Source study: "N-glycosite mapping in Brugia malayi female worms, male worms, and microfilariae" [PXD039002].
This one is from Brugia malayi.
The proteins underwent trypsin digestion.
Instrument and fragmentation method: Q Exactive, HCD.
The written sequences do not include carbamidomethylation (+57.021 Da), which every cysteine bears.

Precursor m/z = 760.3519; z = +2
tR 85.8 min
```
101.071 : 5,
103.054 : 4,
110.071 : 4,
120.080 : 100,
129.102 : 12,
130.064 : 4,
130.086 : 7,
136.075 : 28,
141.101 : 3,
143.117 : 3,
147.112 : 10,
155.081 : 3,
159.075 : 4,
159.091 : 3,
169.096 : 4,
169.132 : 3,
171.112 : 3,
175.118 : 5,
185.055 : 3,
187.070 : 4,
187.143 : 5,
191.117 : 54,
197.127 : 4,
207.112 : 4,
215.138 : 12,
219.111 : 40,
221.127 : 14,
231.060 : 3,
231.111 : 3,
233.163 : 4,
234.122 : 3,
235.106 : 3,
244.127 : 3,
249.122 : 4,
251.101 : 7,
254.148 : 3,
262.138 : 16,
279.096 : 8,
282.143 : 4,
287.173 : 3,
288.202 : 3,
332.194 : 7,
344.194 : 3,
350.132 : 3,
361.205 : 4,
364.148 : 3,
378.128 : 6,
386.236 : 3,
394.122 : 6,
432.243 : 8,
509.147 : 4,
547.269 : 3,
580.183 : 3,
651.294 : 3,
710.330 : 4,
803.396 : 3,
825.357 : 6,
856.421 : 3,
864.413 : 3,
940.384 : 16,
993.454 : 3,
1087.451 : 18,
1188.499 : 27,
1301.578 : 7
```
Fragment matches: 147.11 y1 +K; 262.14 y2 +D; 361.21 y3 +V; 432.24 y4 +A; 547.27 y5 +D; 710.33 y6 +Y; 825.36 y7 +D; 940.38 y8 +D; 1087.45 y9 +F; 1188.50 y10 +T; 1301.58 y11 +I; 651.29 y11(2+); 219.11 b2 +AF; 332.19 b3 +I; 129.10 y1-18; 130.09 y1-17; 244.13 y2-18; 191.12 a2; 143.12 internal AV-28; 159.08 internal DA-28; 171.11 internal AV; 187.07 internal DA; 187.14 internal IT-28; 197.13 internal IT-18; 215.14 internal IT; 221.13 internal TF-28; 231.06 internal DD; 231.11 internal TF-18; 249.12 internal TF; 251.10 internal DY-28; 279.10 internal DY; 350.13 internal YDA; 364.15 internal TFD; 378.13 internal FDD; 394.12 internal DDY; 509.15 internal DDYD; 120.08 immonium F; 136.08 immonium Y
Leading candidate: AFITFDDYDAVDK
Posterior probability: 0.99
Mods: none
Formula: C70H98N14O24
Calculated monoisotopic mass: 1518.6878 Da
Mass error: +0.9 ppm
Bond coverage: 11 of 12